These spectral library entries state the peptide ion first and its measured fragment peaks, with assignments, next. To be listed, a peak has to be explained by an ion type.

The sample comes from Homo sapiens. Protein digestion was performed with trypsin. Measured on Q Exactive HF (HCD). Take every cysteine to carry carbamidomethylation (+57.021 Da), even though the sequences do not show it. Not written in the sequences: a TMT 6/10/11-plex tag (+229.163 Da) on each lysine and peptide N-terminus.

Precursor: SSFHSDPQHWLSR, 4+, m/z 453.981
110.072	100	immonium H
120.081	10	immonium F
158.093	4	y1-17
159.092	17	immonium W
175.119	12	y1
226.118	4	internal-PQ
230.170	12	cleaved tag
245.125	4	y2-17
262.151	5	y2
296.150	3	internal-HW-28
317.202	6	b1
324.145	3	internal-HW
344.684	5	b4^2
375.235	12	y3
386.224	2	b2-18
388.200	3	b5^2
404.234	14	b2
436.709	8	b6-18^2
445.714	12	b6^2
523.308	13	a3
533.293	3	b3-18
551.303	24	b3
561.315	14	y4
688.363	2	b4
698.374	7	y5
890.421	6	b6
Estimated confidence: 99%

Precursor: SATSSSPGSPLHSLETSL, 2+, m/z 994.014
110.072	100	immonium H
155.081	4	internal-PG
185.092	3	internal-SP
197.103	3	internal-HS-28
201.123	4	y2-18
207.088	8	internal-HS-18
224.103	7	internal-SPG-18
225.098	18	internal-HS
230.170	23	cleaved tag
242.113	9	internal-SPG
289.207	4	a1
317.202	8	b1
338.182	6	internal-LHS
339.166	4	internal-PGSP
348.202	4	internal-PLH
388.240	7	b2
461.293	3	a3
467.224	4	internal-HSLE
489.287	10	b3
576.320	15	b4
635.355	7	a5
645.340	7	b5-18
663.352	21	b5
669.846	9	b12^2
704.355	9	b13-18^2
704.859	10	b13-18^2 iso1
713.363	6	b13^2
713.863	7	b13^2 iso1
722.388	11	a6
732.372	18	b6-18
750.383	50	b6
904.456	11	b8
963.494	13	a9
973.479	11	b9-18
991.490	37	b9
1088.542	4	b10
1173.634	12	a11
1201.627	32	b11
Estimated confidence: 85%
Next best: SATSSSPGSPIHSLETSL - 15%

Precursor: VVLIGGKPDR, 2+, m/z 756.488
175.119	25	y1
230.170	100	cleaved tag
301.244	26	a1
329.238	38	b1
387.198	5	y3
400.312	4	a2
428.307	29	b2
472.308	4	internal-GGK
541.391	23	b3
654.475	7	b4
669.432	9	b9^2
747.481	4	parent-18^2
747.974	6	parent-17^2
841.471	5	y6-17
858.498	13	y6
971.582	12	y7
1084.667	14	y8
1166.709	4	y9-17
1183.736	29	y9
1337.846	4	b9
Estimated confidence: 99%

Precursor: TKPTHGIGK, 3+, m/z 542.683
110.072	33	immonium H
195.088	6	internal-HG
230.170	100	cleaved tag
303.223	7	a1
331.218	13	b1
344.741	16	b2^2
370.735	6	y5^2
376.276	12	y1
393.188	4	internal-PTHG
433.297	46	y2
443.792	9	b4^2
512.321	10	b5^2
540.832	17	b6^2
546.382	15	y3
603.403	60	y4
648.415	6	y8^2
660.481	6	a2
688.475	10	b2
740.462	18	y5
841.509	6	y6
886.577	4	b4
938.562	29	y7
Estimated confidence: 99%

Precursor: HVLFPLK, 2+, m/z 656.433
110.072	52	immonium H
120.081	10	immonium F
230.170	100	cleaved tag
339.234	11	a1
367.229	35	b1
376.276	33	y1
438.303	5	a2
466.297	26	b2
489.360	5	y2
579.382	18	b3
586.413	43	y3
716.455	6	y4-17
726.449	9	b4
733.481	15	y4
846.565	7	y5
Estimated confidence: 99%